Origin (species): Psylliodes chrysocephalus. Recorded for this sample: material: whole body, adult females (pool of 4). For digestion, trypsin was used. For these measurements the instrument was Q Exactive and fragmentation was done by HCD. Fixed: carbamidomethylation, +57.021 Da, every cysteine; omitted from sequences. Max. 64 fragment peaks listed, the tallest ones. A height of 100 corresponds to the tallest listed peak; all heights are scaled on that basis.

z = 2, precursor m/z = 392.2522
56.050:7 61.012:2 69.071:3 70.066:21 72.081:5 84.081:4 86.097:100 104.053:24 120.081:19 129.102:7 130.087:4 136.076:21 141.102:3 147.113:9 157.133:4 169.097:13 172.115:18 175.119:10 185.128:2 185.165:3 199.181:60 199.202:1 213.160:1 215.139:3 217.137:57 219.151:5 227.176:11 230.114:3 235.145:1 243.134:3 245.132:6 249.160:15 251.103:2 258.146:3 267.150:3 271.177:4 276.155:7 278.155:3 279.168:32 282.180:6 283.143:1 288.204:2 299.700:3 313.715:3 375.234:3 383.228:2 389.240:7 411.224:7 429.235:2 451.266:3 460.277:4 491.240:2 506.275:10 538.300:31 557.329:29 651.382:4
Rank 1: IIPAIEK
Chance of being right: 95%
Calculated mass: 782.4902 Da; Bond coverage: 5 of 6; Measured neutral mass: 782.490 Da; Residues the ladder does not order: none
Assignments:
70.066	Imm-P
84.081	Imm-K-NH3
86.097	Imm-L/I
129.102	y1-H2O+
130.087	y1-NH3+
141.102	PA-CO internal
147.113	y1+
157.133	AI-CO internal
169.097	PA internal
185.128	AI internal
199.181	a2+
215.139	IE-CO internal
227.176	b2+
243.134	IE internal
258.146	y2-H2O+
276.155	y2+
279.168	y5++
282.180	IPA internal
389.240	y3+
411.224	PAIE internal
460.277	y4+
557.329	y5+